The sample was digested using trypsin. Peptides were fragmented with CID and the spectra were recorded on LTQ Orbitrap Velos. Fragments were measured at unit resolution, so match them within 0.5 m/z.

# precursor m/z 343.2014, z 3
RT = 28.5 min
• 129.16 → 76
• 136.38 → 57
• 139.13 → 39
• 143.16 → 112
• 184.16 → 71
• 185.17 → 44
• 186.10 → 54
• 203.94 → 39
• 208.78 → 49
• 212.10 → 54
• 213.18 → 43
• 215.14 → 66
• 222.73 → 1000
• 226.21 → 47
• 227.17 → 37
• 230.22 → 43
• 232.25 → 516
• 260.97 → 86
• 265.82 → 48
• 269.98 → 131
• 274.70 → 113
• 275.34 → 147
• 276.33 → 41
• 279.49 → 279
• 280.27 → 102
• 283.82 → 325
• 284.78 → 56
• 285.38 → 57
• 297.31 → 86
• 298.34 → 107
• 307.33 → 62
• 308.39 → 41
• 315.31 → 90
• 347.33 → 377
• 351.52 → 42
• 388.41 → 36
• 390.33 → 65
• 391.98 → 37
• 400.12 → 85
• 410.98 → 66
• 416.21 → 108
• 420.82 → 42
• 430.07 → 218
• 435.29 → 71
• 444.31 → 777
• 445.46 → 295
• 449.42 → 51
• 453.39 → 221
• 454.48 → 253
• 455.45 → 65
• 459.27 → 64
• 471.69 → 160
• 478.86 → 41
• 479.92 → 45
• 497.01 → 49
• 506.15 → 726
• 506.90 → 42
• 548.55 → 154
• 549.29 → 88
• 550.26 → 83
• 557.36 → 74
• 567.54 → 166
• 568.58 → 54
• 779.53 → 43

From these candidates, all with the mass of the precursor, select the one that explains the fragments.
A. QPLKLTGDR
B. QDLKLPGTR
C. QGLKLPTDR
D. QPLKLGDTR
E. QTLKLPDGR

Option E: QTLKLPDGR.

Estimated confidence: 0.98
Labelled peaks: 222.73 is y4^2 | 444.31 is y4 | 232.25 is y2 | 347.33 is y3 | 283.82 is b5-H2O^2 | 445.46 is y4 iso1 | 279.49 is y5^2 | 453.39 is b4-H2O | 315.31 is a3 | 400.12 is y7^2 | 557.36 is y5 | 230.22 is b2